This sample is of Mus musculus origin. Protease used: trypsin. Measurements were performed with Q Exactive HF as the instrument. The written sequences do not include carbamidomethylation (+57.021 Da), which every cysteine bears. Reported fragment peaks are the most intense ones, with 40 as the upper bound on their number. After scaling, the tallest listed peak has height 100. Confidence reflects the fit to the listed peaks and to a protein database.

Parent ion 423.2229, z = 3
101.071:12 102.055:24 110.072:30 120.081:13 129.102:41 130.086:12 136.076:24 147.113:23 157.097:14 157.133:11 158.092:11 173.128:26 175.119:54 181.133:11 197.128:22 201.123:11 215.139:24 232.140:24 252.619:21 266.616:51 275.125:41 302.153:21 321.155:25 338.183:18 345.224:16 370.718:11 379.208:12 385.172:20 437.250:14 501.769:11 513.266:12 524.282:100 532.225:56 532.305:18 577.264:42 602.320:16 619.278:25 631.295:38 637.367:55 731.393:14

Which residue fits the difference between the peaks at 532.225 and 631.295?
The peaks are 99.070 apart, matching valine (V) with residue mass 99.068.

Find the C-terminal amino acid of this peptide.
Arginine, written R.

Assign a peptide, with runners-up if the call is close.
HHQEVISVYR
ID confidence: 0.99

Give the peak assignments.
{"y4+": 524.28, "b4+": 532.23, "y5+": 637.37, "y1+": 175.12, "b4++": 266.62, "b2+": 275.13, "b5+": 631.30, "H immonium": 110.07, "int IS-CO": 173.13, "y2-NH3+": 321.16, "E immonium": 102.06, "Y immonium": 136.08, "b3-H2O+": 385.17, "y2+": 338.18, "y3+": 437.25, "Q immonium": 101.07, "int IS": 201.12, "y1-NH3+": 158.09}

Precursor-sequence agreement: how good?
The theoretical value, m/z 423.2229, yields a relative error of 0.0 ppm.

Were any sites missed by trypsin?
Missed sites: 0.

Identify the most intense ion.
m/z 524.282 is labelled y4+, which refers to the last 4 residues (SVYR), charge 1+.